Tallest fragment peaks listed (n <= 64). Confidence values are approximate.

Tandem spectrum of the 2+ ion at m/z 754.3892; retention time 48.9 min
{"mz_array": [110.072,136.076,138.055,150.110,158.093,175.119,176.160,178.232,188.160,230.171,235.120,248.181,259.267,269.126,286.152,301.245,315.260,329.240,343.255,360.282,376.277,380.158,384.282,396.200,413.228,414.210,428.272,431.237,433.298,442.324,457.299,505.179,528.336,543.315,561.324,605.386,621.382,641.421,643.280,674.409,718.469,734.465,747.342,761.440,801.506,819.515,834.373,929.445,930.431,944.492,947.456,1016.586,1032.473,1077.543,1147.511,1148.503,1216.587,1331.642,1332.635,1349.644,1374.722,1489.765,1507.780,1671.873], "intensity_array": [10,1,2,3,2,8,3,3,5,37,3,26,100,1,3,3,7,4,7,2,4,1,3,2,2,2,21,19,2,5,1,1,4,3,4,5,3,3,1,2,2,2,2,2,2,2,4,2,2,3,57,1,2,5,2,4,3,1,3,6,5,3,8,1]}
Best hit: (tmt)-LW(diox)LSSNDQQR - good, 90%
Modified residues: a TMT 6/10/11-plex tag on the N-terminus and dioxidation on W2; Formula: C61[13C]4H103N18[15N]O22; Calculated mass: 1506.7630 Da; Error: +0.6 ppm; Bond coverage: 6 of 9; Precursor neutral mass: 1506.764 Da
Annotated peaks: 158.09 -> y1-NH3; 175.12 -> y1; 230.17 -> tag ion; 286.15 -> y2-NH3; 315.26 -> a1; 343.26 -> b1; 413.23 -> y3-H2O; 414.21 -> y3-NH3; 431.24 -> y3; 543.32 -> b2-H2O; 561.32 -> b2; 643.28 -> y5-NH3; 674.41 -> b3; 747.34 -> y6; 761.44 -> b4; 834.37 -> y7; 929.45 -> y8-H2O; 930.43 -> y8-NH3; 947.46 -> y8; 1077.54 -> b7; 1147.51 -> y9-H2O; 1148.50 -> y9-NH3; 1507.78 -> precursor

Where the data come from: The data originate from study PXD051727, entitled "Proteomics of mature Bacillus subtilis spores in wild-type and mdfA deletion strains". The specimen is from Bacillus subtilis PY79. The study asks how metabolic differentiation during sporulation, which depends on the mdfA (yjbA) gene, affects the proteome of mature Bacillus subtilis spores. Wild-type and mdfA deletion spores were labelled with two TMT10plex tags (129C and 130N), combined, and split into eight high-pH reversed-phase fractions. Experimental condition: strain: PY79; material: mature spores; extract: high pH reversed-phase peptide fraction; fraction: 6. Digestion enzyme: trypsin. MS used: Orbitrap Fusion.